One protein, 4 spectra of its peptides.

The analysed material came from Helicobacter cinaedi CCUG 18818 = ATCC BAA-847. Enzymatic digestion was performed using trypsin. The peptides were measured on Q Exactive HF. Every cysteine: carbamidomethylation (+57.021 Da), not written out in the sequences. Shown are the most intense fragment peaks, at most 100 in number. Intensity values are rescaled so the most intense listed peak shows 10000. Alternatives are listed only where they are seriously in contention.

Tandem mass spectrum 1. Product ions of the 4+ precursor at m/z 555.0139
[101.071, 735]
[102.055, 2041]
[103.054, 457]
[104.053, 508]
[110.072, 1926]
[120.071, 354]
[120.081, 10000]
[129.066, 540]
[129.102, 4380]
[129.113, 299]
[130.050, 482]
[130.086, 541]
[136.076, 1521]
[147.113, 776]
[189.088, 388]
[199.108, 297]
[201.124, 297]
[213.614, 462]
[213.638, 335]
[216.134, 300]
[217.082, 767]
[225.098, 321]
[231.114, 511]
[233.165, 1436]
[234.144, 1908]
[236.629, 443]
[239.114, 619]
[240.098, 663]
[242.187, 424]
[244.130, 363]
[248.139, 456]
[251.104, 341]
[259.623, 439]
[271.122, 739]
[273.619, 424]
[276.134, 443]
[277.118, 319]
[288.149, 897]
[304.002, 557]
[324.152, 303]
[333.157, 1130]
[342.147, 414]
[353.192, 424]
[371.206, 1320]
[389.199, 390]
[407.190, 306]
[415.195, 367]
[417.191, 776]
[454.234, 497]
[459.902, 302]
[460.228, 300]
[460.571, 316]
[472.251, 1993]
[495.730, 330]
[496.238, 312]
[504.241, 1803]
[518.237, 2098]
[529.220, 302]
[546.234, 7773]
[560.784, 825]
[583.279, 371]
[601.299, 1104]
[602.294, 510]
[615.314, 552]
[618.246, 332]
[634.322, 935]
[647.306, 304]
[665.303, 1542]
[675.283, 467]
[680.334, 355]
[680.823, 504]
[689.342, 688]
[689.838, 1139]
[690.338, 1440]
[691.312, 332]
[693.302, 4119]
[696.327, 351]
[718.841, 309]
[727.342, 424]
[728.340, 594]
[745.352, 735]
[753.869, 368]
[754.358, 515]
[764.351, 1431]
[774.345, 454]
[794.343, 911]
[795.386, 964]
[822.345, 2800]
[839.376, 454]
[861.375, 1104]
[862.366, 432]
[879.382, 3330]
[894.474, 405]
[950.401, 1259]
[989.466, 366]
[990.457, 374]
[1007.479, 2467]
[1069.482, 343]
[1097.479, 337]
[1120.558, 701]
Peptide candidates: {"MREEFEQFIKDYETHSK": "firm"}
Fragment matches:
101.071  Imm-Q
102.055  Imm-E
104.053  Imm-M
110.072  Imm-H
120.081  Imm-F
129.102  y1-H2O
129.113  Imm-R
130.086  y1-NH3
136.076  Imm-Y
147.113  y1
216.134  y2-H2O
225.098  internal-HS
234.144  y2
236.629  y4 2+
239.114  internal-TH
242.187  internal-IK
244.130  internal-KD
248.139  internal-QF-CO
271.122  b2-NH3
273.619  b4 2+
276.134  internal-QF
277.118  internal-EF
288.149  b2
353.192  y3-H2O
371.206  y3
389.199  a3
407.190  internal-KDY
415.195  internal-REE
417.191  b3
472.251  y4
495.730  y8-NH3 2+
504.241  y8 2+
518.237  a4
546.234  b4
560.784  y9 2+
583.279  y5-H2O
601.299  y5
634.322  y10 2+
665.303  a5
689.342  y11-H2O 2+
689.838  y11-NH3 2+
690.338  y11-NH3 2+ iso1
693.302  b5
727.342  b11 2+
753.869  y12-H2O 2+
754.358  y12-NH3 2+
764.351  y6
822.345  b6
861.375  y7-H2O
879.382  y7
950.401  b7
989.466  y8-H2O
990.457  y8-NH3
1007.479  y8
1069.482  a8
1097.479  b8
1120.558  y9

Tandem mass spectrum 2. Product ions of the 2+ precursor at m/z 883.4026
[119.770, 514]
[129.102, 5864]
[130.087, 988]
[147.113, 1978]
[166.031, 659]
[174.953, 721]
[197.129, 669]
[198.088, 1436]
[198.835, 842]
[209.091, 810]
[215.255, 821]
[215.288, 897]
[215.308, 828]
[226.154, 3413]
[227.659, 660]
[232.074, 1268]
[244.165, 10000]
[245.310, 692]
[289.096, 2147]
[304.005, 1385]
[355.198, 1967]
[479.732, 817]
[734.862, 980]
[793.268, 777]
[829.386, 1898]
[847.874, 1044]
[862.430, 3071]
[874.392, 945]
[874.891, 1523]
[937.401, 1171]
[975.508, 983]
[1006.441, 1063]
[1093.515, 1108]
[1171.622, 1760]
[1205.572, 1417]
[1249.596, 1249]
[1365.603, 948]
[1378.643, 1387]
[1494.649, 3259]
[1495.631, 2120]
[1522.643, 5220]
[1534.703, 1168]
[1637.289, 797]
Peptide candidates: {"ACGVEGVRPGSYCEPK": "firm"}
Fragment matches:
129.102  y1-H2O
130.087  y1-NH3
147.113  y1
226.154  y2-H2O
232.074  b2
244.165  y2
289.096  b3
355.198  y3-H2O
829.386  b8
847.874  y15 2+
874.392  parent-H2O 2+
874.891  parent-NH3 2+
937.401  y8
1093.515  y9
1249.596  y11
1378.643  y12
1494.649  a14
1522.643  b14
1534.703  y14

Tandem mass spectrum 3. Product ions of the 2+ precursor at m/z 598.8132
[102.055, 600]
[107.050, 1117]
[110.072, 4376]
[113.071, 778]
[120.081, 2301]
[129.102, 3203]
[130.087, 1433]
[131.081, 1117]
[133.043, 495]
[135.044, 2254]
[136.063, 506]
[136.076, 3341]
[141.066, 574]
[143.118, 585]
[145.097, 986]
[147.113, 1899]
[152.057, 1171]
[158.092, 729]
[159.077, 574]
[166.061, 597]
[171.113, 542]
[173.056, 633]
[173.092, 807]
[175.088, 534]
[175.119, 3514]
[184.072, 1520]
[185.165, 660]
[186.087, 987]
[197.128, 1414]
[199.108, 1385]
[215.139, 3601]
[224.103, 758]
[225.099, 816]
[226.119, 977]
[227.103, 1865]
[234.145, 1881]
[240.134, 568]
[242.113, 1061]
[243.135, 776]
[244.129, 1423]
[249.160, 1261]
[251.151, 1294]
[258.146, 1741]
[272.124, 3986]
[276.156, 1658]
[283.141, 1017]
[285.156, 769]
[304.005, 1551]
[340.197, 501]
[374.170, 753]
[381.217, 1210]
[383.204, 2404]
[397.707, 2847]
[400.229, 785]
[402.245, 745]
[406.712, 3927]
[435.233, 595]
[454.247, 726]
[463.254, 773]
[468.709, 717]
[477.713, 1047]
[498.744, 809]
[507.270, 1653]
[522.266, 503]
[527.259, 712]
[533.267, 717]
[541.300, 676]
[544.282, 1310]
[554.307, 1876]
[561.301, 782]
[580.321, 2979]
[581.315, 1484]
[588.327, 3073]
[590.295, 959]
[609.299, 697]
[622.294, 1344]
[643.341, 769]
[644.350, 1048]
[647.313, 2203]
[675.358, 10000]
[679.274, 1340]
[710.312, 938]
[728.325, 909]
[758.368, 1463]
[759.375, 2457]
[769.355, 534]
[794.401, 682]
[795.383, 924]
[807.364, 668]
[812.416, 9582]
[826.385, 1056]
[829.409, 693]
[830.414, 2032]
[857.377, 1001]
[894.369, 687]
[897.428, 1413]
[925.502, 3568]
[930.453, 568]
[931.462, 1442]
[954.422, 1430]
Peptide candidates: {"DGVIHSWLNR": "firm"}
Fragment matches:
110.072  Imm-H
158.092  y1-NH3
173.056  b2
175.119  y1
244.129  a3
272.124  b3
397.707  y6-H2O 2+
402.245  y3
406.712  y6 2+
454.247  y7-H2O 2+
463.254  y7 2+
522.266  b5
541.300  y9 2+
588.327  y4
590.295  parent-NH3 2+
609.299  b6
675.358  y5
794.401  y6-H2O
795.383  b7
812.416  y6
925.502  y7

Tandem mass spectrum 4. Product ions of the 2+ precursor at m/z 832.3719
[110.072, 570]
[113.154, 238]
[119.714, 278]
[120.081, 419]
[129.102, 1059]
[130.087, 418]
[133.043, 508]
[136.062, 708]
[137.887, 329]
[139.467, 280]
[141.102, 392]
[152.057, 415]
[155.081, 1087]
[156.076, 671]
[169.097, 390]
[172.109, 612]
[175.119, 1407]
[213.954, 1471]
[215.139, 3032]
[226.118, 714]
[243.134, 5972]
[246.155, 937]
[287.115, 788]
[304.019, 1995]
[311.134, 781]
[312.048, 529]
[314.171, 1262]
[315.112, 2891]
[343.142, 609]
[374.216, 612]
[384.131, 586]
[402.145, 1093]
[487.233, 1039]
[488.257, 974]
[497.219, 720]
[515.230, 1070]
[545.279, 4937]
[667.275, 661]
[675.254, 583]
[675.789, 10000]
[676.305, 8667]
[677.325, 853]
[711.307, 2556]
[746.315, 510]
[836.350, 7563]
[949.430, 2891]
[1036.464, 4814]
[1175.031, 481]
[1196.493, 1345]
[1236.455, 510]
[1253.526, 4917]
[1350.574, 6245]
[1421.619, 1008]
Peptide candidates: {"LEAPGCSLCMGNQAR": "firm"}
Fragment matches:
133.043  Imm-C(cam)
141.102  internal-AP-CO
155.081  internal-PG
169.097  internal-AP
175.119  y1
215.139  a2
226.118  internal-APG
243.134  b2
246.155  y2
314.171  b3
315.112  internal-PGC
374.216  y3
402.145  internal-PGCS
488.257  y4
515.230  internal-PGCSL
545.279  y5
667.275  y12-NH3 2+
675.254  internal-PGCSLC
675.789  y12 2+
711.307  y13 2+
836.350  y7
949.430  y8
1036.464  y9
1196.493  y10
1253.526  y11
1350.574  y12
1421.619  y13

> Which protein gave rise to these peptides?
Aconitate hydratase B (acnB, A0AAI8QH17).

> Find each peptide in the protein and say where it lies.
MREEFEQFIKDYETHSK (1-17), ACGVEGVRPGSYCEPK (392-407), DGVIHSWLNR (476-485), LEAPGCSLCMGNQAR (768-782).

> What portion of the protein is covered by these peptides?
That is 58 of 859 residues, so 7%.